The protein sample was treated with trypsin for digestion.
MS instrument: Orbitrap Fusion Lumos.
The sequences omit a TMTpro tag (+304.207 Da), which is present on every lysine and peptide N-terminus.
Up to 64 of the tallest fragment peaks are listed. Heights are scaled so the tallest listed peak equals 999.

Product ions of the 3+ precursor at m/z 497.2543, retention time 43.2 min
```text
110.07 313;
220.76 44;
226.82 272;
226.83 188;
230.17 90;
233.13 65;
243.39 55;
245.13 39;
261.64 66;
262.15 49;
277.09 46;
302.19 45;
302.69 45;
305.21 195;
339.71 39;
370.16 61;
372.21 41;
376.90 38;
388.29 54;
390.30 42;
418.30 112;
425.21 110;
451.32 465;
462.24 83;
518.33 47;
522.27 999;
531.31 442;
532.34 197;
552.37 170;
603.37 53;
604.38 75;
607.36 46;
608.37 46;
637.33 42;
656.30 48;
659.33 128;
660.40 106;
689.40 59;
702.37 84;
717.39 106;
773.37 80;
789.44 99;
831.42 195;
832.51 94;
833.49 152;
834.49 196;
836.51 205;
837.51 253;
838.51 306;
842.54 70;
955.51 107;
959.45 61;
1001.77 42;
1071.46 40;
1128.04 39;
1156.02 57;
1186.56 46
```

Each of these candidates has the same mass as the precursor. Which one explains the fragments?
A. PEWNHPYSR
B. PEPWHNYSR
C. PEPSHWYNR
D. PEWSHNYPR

A, PEWNHPYSR. Matched b and y fragment ions: 9 for A, 4 for B, 2 for C and 4 for D.

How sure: 99%
Matched peaks: 110.07 -> H immonium, 245.13 -> y2-NH3, 261.64 -> y4++, 262.15 -> y2, 305.21 -> intact tag, 425.21 -> y3, 522.27 -> y4, 531.31 -> b2, 659.33 -> y5, 689.40 -> a3, 717.39 -> b3, 773.37 -> y6, 959.45 -> y7, 1071.46 -> y8-NH3